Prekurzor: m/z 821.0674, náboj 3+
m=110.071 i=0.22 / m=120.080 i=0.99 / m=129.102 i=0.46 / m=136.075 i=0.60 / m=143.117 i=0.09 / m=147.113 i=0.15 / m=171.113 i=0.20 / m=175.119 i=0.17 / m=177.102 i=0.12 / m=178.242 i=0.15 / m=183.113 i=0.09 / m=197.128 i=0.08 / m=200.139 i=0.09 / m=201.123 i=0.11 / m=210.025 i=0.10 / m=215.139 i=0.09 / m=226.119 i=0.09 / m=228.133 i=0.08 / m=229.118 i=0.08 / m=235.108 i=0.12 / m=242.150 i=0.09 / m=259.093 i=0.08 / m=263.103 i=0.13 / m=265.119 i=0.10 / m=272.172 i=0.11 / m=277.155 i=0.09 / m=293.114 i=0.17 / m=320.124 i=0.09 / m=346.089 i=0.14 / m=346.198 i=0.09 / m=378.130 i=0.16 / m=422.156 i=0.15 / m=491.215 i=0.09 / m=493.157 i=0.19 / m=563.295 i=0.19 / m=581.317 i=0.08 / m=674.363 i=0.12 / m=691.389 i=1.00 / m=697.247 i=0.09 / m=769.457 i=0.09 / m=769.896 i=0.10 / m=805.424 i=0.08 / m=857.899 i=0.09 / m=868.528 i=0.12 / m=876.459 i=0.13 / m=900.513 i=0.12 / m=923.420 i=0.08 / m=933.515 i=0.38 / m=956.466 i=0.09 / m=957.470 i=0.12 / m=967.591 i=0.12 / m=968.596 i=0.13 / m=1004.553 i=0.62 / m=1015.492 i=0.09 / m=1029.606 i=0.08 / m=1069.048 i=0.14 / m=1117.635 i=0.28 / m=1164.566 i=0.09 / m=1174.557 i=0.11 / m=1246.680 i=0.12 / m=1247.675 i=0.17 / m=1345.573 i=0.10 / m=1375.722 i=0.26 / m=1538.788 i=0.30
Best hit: IGFDDDFIYEEIALEPQYRK
Assignment confidence: firm, 99%
Alternative assignments: -
Formula: C114H165N25O36 | Calculated mass: 2460.1849 Da | Mass error: -1.8 ppm | Intensity explained: 69% | Backbone bonds with an ion: 10 of 19 | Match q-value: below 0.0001
Ions assigned:
m=110.071 i=0.22 <none> / m=120.080 i=0.99 <imm F> / m=129.102 i=0.46 <y1-H2O> / m=136.075 i=0.60 <imm Y> / m=143.117 i=0.09 <a2> / m=147.113 i=0.15 <y1> / m=171.113 i=0.20 <b2> / m=175.119 i=0.17 <none> / m=177.102 i=0.12 <none> / m=178.242 i=0.15 <none> / m=183.113 i=0.09 <none> / m=197.128 i=0.08 <none> / m=200.139 i=0.09 <none> / m=201.123 i=0.11 <none> / m=210.025 i=0.10 <none> / m=215.139 i=0.09 <none> / m=226.119 i=0.09 <internal PQ> / m=228.133 i=0.08 <none> / m=229.118 i=0.08 <none> / m=235.108 i=0.12 <internal FD-CO> / m=242.150 i=0.09 <none> / m=259.093 i=0.08 <internal EE> / m=263.103 i=0.13 <internal FD> / m=265.119 i=0.10 <internal YE-CO> / m=272.172 i=0.11 <none> / m=277.155 i=0.09 <internal IY> / m=293.114 i=0.17 <internal YE> / m=320.124 i=0.09 <internal GFD> / m=346.089 i=0.14 <internal DDD> / m=346.198 i=0.09 <y5 2+> / m=378.130 i=0.16 <internal FDD> / m=422.156 i=0.15 <internal YEE> / m=491.215 i=0.09 <internal DDFI> / m=493.157 i=0.19 <internal FDDD> / m=563.295 i=0.19 <none> / m=581.317 i=0.08 <none> / m=674.363 i=0.12 <y5-NH3> / m=691.389 i=1.00 <y5> / m=697.247 i=0.09 <none> / m=769.457 i=0.09 <none> / m=769.896 i=0.10 <y12 2+> / m=805.424 i=0.08 <none> / m=857.899 i=0.09 <none> / m=868.528 i=0.12 <none> / m=876.459 i=0.13 <none> / m=900.513 i=0.12 <none> / m=923.420 i=0.08 <b8> / m=933.515 i=0.38 <y7> / m=956.466 i=0.09 <none> / m=957.470 i=0.12 <none> / m=967.591 i=0.12 <none> / m=968.596 i=0.13 <none> / m=1004.553 i=0.62 <y8> / m=1015.492 i=0.09 <none> / m=1029.606 i=0.08 <none> / m=1069.048 i=0.14 <none> / m=1117.635 i=0.28 <y9> / m=1164.566 i=0.09 <none> / m=1174.557 i=0.11 <y19 2+> / m=1246.680 i=0.12 <y10> / m=1247.675 i=0.17 <y10 isotope> / m=1345.573 i=0.10 <none> / m=1375.722 i=0.26 <y11> / m=1538.788 i=0.30 <y12>

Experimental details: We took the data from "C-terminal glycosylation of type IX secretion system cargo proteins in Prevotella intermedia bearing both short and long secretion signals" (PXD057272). The sample comes from Prevotella intermedia ATCC 25611 = DSM 20706. Conditions of this sample: strain: ATCC 25611; medium: brain-heart infusion and tryptic soy broth with hemin, vitamin K and cysteine; time: 24 h growth. Digestion: trypsin. Mass spectrometer: Orbitrap Fusion Lumos.